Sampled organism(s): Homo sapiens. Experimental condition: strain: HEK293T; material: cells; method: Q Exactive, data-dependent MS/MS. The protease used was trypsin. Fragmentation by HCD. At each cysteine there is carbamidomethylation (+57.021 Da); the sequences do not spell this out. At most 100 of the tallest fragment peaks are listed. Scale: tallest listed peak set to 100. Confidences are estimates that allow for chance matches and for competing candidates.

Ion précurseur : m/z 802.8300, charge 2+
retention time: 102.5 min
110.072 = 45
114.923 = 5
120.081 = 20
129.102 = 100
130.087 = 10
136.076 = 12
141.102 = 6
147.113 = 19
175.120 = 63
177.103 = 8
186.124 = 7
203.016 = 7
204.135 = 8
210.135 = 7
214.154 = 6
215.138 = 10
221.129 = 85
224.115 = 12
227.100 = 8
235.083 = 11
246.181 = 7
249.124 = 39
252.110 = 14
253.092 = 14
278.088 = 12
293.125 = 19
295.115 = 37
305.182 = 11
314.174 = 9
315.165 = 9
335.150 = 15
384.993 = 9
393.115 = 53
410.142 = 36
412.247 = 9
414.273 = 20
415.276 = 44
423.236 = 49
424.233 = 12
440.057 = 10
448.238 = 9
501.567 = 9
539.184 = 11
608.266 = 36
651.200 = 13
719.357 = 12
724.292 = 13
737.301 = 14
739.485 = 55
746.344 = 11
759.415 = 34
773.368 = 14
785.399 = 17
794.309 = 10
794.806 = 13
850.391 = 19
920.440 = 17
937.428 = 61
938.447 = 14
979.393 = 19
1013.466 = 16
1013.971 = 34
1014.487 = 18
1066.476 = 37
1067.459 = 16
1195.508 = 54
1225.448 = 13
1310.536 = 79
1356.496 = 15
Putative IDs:
#1 (carb)-NHDEESLECLCR | 99%
PTMs: carbamylation on the N-terminus
Matched intensity: 40%
Backbone bonds with an ion: 10 of 11
Matched peaks: y1+ +R = 175.120, y2+ +C = 335.150, y3+ +L = 448.238, y4+ +C = 608.266, y5+ +E = 737.301, y6+ +L = 850.391, y7+ +S = 937.428, y8+ +E = 1066.476, y9+ +E = 1195.508, y10+ +D = 1310.536, b2+ +(carb)-NH = 295.115, b3+ +D = 410.142, b4+ +E = 539.184, b2-NH3+ = 278.088, b3-NH3+ = 393.115, b5-NH3+ = 651.200, precursor-NH3++ = 794.309, HD internal = 253.092, immonium H = 110.072, precursor-NH3++ isotope = 794.806